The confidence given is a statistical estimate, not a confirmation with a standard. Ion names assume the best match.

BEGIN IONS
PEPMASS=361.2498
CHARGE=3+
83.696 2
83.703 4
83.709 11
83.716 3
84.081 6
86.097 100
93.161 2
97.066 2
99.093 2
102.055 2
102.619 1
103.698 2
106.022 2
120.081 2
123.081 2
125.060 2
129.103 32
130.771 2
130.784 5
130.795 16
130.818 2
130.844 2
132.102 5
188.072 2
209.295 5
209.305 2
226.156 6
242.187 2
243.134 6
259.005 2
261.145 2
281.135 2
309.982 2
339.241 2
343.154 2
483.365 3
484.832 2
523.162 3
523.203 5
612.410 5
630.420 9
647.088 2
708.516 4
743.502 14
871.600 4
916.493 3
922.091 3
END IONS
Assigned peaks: immonium K-17 (84.081), immonium L/I (86.097), immonium E (102.055), y1 (132.102), int PK (226.156), int KL (242.187), y2-18 (243.134), y2 (261.145), b3 (339.241), int LKKL (483.365), y8(2+) (484.832), y5-18 (612.410), y5 (630.420), b6 (708.516), y6 (743.502), y7 (871.600)
Proposed peptide: LPKLKKLEL (prob. 99%)
Modified residues: none
Chemical formula: C52H96N12O12
Theoretical neutral mass: 1080.7271 Da
Share of listed intensity explained: 58%
Cleavages seen: 7 of 8
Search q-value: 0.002

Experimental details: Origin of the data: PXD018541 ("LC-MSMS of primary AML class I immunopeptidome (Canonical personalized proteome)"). The material is from Homo sapiens. The experiment did not involve protease digestion of the sample. Acquired on Q Exactive HF.